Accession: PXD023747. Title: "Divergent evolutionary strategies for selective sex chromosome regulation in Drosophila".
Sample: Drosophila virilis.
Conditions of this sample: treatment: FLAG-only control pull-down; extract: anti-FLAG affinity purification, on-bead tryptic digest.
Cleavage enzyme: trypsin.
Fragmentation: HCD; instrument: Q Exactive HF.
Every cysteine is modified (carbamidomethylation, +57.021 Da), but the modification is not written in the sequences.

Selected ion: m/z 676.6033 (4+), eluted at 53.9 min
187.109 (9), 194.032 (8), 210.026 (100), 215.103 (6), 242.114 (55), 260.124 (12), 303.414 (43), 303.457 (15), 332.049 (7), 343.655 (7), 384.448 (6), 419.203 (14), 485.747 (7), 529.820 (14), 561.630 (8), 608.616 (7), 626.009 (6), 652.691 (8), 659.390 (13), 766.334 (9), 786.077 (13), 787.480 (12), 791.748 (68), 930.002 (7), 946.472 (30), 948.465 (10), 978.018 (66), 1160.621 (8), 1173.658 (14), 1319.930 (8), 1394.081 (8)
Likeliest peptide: STAAPPSHPPTQQMVDASIKNLKER (90%)
Mods: none; Chemical formula: C115H191N35O38S; Monoisotopic mass: 2702.3810 Da; Explained intensity: 47%; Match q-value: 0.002; Measured neutral mass: 2702.384 Da
Fragment annotation: 187.11 is internal-VD-CO, 215.10 is internal-VD, 242.11 is b3-H2O, 260.12 is b3, 419.20 is internal-PPSH, 529.82 is y9++, 659.39 is y5, 787.48 is y6, 791.75 is y21+++, 978.02 is y17++, 1173.66 is y10